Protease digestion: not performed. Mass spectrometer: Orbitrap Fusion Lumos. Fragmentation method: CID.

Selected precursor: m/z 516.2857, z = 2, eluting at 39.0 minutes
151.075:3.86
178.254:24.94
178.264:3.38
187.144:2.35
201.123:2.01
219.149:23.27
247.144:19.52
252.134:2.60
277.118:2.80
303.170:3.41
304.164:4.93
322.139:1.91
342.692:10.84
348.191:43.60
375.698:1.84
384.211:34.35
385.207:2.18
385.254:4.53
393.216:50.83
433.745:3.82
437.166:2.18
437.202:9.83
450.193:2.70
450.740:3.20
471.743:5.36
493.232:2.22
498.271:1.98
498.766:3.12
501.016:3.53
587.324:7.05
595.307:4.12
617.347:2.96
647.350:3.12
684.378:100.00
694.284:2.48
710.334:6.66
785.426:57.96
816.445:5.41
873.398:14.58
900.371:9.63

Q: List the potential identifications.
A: FVTPANNRL
Match probability: 98%

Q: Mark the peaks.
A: {"y(5)": 587.324, "y(6)": 684.378, "y(6)²⁺": 342.692, "y(7)": 785.426, "y(7)²⁺": 393.216, "b(2)": 247.144, "b(3)": 348.191, "b(8)²⁺": 450.740, "y(7)-H2O²⁺": 384.211, "y(8)-H2O²⁺": 433.745, "b(5)-H2O": 498.271, "a(2)": 219.149, "internal-VT": 201.123}
Likely also present: SAYDGKDYI (2+, m/z 516.24): b(3) 322.139, b(4) 437.166, y(5) 595.307, y(6) 710.334, y(7) 873.398, b(8) 900.371